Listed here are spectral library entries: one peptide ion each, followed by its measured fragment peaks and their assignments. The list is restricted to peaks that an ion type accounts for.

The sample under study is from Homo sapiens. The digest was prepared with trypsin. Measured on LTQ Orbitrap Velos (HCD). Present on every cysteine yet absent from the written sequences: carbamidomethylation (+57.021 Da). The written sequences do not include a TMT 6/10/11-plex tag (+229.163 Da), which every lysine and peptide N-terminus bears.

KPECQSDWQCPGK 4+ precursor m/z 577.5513
productMz: 101.071, rel: 153, ion: imm. Q;
productMz: 133.043, rel: 266, ion: imm. C(cam);
productMz: 159.092, rel: 605, ion: imm. W;
productMz: 230.170, rel: 592, ion: intact tag;
productMz: 265.679, rel: 175, ion: y3^2;
productMz: 289.097, rel: 36, ion: CQ internal;
productMz: 294.218, rel: 74, ion: b1^2;
productMz: 376.276, rel: 329, ion: y1;
productMz: 387.133, rel: 37, ion: PEC internal;
productMz: 407.265, rel: 203, ion: b3^2;
productMz: 433.297, rel: 482, ion: y2;
productMz: 487.281, rel: 117, ion: b4^2;
productMz: 530.350, rel: 875, ion: y3;
productMz: 551.310, rel: 141, ion: b5^2;
productMz: 559.433, rel: 69, ion: a1;
productMz: 587.428, rel: 231, ion: b1;
productMz: 594.826, rel: 89, ion: b6^2;
productMz: 643.334, rel: 43, ion: b7-18^2;
productMz: 643.823, rel: 36, ion: b7-17^2;
productMz: 652.340, rel: 999, ion: b7^2;
productMz: 690.381, rel: 123, ion: y4;
productMz: 717.251, rel: 72, ion: PECQSD internal;
productMz: 1303.673, rel: 60, ion: b7
Probability: 99%

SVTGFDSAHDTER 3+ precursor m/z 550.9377
productMz: 102.055, rel: 48, ion: imm. E;
productMz: 110.071, rel: 999, ion: imm. H;
productMz: 112.087, rel: 30, ion: imm. R-17;
productMz: 120.081, rel: 483, ion: imm. F;
productMz: 158.092, rel: 47, ion: y1-17;
productMz: 175.119, rel: 235, ion: y1;
productMz: 181.108, rel: 46, ion: AH-28 internal;
productMz: 209.103, rel: 44, ion: AH internal;
productMz: 230.170, rel: 437, ion: intact tag;
productMz: 253.093, rel: 103, ion: HD internal;
productMz: 263.103, rel: 30, ion: FD internal;
productMz: 289.207, rel: 33, ion: a1;
productMz: 317.202, rel: 184, ion: b1;
productMz: 329.151, rel: 122, ion: y5^2;
productMz: 388.276, rel: 99, ion: a2;
productMz: 405.209, rel: 212, ion: y3;
productMz: 411.162, rel: 30, ion: DSAH internal;
productMz: 416.271, rel: 168, ion: b2;
productMz: 499.307, rel: 38, ion: b3-18;
productMz: 517.318, rel: 158, ion: b3;
productMz: 520.236, rel: 259, ion: y4;
productMz: 556.329, rel: 50, ion: b4-18;
productMz: 574.340, rel: 362, ion: b4;
productMz: 657.295, rel: 130, ion: y5;
productMz: 693.414, rel: 57, ion: a5;
productMz: 721.408, rel: 55, ion: b5;
productMz: 728.331, rel: 45, ion: y6;
productMz: 815.364, rel: 61, ion: y7;
productMz: 836.435, rel: 169, ion: b6;
productMz: 923.466, rel: 49, ion: b7;
productMz: 930.391, rel: 48, ion: y8
Probability: 99%

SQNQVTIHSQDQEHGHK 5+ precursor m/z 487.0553
productMz: 101.071, rel: 158, ion: imm. Q;
productMz: 110.071, rel: 999, ion: imm. H;
productMz: 230.170, rel: 794, ion: intact tag;
productMz: 257.171, rel: 150, ion: y2^2;
productMz: 285.682, rel: 133, ion: y3^2;
productMz: 289.207, rel: 60, ion: a1;
productMz: 317.202, rel: 360, ion: b1;
productMz: 352.198, rel: 68, ion: TIH internal;
productMz: 354.211, rel: 145, ion: y4^2;
productMz: 376.276, rel: 674, ion: y1;
productMz: 417.266, rel: 91, ion: a2;
productMz: 474.248, rel: 78, ion: y6-17^2;
productMz: 477.902, rel: 188, ion: y10^3;
productMz: 513.335, rel: 283, ion: y2;
productMz: 531.309, rel: 66, ion: a3;
productMz: 540.275, rel: 64, ion: y7^2;
productMz: 559.304, rel: 218, ion: b3;
productMz: 570.356, rel: 465, ion: y3;
productMz: 647.821, rel: 318, ion: y9^2;
productMz: 670.335, rel: 91, ion: b4-17;
productMz: 687.362, rel: 74, ion: b4;
productMz: 707.415, rel: 136, ion: y4;
productMz: 716.350, rel: 123, ion: y10^2
Probability: 99%